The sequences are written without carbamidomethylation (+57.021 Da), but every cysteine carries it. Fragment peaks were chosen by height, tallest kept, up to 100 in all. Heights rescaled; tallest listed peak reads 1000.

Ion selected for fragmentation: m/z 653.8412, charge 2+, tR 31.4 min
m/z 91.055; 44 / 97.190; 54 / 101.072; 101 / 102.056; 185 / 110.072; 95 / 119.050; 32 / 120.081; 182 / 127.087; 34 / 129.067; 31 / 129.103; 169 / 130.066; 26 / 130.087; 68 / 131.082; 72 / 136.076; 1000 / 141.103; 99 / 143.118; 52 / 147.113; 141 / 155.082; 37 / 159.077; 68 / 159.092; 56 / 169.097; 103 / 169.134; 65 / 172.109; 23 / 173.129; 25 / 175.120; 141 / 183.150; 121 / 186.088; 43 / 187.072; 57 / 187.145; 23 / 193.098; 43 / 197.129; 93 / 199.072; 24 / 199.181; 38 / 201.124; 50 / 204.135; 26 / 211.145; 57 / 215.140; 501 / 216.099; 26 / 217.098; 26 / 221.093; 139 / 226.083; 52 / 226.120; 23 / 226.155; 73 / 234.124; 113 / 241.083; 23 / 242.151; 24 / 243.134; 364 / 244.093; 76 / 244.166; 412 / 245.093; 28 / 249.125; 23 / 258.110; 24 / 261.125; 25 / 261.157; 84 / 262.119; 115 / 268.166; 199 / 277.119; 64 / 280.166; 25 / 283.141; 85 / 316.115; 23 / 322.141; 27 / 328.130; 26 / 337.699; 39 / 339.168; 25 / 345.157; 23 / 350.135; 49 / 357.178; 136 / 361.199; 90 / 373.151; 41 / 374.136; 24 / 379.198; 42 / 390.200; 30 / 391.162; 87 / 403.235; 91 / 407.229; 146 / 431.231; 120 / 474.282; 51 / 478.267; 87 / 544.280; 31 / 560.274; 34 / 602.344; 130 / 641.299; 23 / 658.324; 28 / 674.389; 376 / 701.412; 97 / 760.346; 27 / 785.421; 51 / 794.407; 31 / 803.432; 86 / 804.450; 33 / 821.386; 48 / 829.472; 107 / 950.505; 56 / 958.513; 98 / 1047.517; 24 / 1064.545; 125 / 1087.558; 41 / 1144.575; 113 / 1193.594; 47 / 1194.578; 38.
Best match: IENFEPVAYPK
Certainty: 0.99
Chemical formula: C62H91N13O18
Calculated monoisotopic mass: 1305.6605 Da
Mass error: +5.6 ppm
Matched intensity: 62%
Observed mass: 1305.668 Da
Order not fixed by the main ion series: P6-V7
Peaks accounted for:
* 102.06 = E immonium
* 120.08 = F immonium
* 129.10 = y1-H2O
* 130.09 = y1-NH3
* 136.08 = Y immonium
* 147.11 = y1
* 169.13 = int. PV-CO
* 197.13 = int. PV
* 215.14 = a2
* 216.10 = int. EN-CO
* 226.08 = int. EN-H2O
* 226.16 = y2-H2O
* 234.12 = int. NF-CO
* 243.13 = b2
* 244.09 = int. EN
* 244.17 = y2
* 249.13 = int. FE-CO
* 261.13 = int. YP
* 262.12 = int. NF
* 268.17 = int. PVA
* 277.12 = int. FE
* 337.70 = y6 2+
* 339.17 = b3-H2O
* 357.18 = b3
* 373.15 = int. ENF-H2O
* 390.20 = y3-NH3
* 391.16 = int. ENF
* 407.23 = y3
* 431.23 = int. PVAY
* 478.27 = y4
* 674.39 = y6
* 785.42 = y7-H2O
* 803.43 = y7
* 950.51 = y8
* 1047.52 = y9-NH3
* 1064.55 = y9
* 1193.59 = y10

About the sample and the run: The protease here was trypsin. These spectra were measured on Q Exactive HF.